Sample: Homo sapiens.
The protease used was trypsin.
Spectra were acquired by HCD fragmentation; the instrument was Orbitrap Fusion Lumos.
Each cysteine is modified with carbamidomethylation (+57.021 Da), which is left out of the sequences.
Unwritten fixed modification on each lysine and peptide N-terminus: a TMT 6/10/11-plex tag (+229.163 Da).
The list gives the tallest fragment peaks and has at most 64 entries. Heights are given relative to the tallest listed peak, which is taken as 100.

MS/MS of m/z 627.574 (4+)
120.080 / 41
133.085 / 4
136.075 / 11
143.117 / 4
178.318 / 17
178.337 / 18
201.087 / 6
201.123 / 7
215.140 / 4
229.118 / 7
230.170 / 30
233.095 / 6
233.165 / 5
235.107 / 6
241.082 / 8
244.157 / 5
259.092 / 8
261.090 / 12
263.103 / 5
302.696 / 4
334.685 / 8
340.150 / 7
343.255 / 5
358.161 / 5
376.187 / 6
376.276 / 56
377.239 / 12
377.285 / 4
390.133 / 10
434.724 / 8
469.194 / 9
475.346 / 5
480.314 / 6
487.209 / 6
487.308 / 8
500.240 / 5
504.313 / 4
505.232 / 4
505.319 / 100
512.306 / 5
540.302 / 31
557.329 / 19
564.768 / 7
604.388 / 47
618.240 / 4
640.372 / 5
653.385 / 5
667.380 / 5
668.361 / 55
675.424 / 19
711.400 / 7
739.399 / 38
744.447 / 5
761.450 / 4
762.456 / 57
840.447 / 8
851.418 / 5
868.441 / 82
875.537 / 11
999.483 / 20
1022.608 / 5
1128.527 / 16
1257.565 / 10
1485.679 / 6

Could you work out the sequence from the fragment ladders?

The neutral mass of the precursor (m/z 627.574, 4+) is 2506.267 Da.

y ladder as read from the C-terminus, with water plus a proton (19.018) as the base:
y1 376.276: +357.258 = K(+229.16)
y2 505.319: +129.043 = E
y3 604.388: +99.069 = V
y4 675.424: +71.036 = A
y5 762.456: +87.032 = S
y6 875.537: +113.081 = L/I
y7 1022.608: +147.071 = F
Last y -> MH+ (whole peptide): 1484.67 = a gap of unknown composition

Starting from a proton (1.007), the b series reads from the N-terminus:
b1 377.239: +376.232 = F with the terminal +229.16
b2 540.302: +163.063 = Y
b3 668.361: +128.059 = Q
b4 739.399: +71.038 = A
b5 868.441: +129.042 = E
b6 999.483: +131.042 = M
b7 1128.527: +129.044 = E
b8 1257.565: +129.038 = E
b10 1485.679: +228.114 = a gap that could be D + L/I, or E + V

These singly charged ions give only part of the sequence: FYQAEMEE<228.114>FLSAVEK. Read L as L or I.

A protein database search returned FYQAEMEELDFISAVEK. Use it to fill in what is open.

LD weighs 228.111, for the gap of 228.114.
Its calculated mass is 2506.271 Da, and the precursor gives 2506.267.

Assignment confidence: 0.99
Labelled peaks: 120.08 -> imm(F) | 136.08 -> imm(Y) | 201.09 -> internal AE | 201.12 -> internal IS | 229.12 -> internal LD | 230.17 -> whole tag | 233.10 -> internal EM-CO | 235.11 -> internal DF-CO | 241.08 -> internal EE-H2O | 244.16 -> y(2)-H2O^2 | 259.09 -> internal EE | 261.09 -> internal EM | 263.10 -> internal DF | 302.70 -> y(3)^2 | 340.15 -> internal ELD-H2O | 358.16 -> internal ELD | 376.19 -> internal LDF | 376.28 -> y(1) | 377.24 -> b(1) | 390.13 -> internal EME | 487.31 -> y(2)-H2O | 505.23 -> internal ELDF | 505.32 -> y(2) | 512.31 -> a(2) | 540.30 -> b(2) | 604.39 -> y(3) | 640.37 -> a(3) | 668.36 -> b(3) | 675.42 -> y(4) | 711.40 -> a(4) | 739.40 -> b(4) | 744.45 -> y(5)-H2O | 762.46 -> y(5) | 840.45 -> a(5) | 851.42 -> b(5)-NH3 | 868.44 -> b(5) | 875.54 -> y(6) | 999.48 -> b(6) | 1022.61 -> y(7) | 1128.53 -> b(7) | 1257.57 -> b(8) | 1485.68 -> b(10)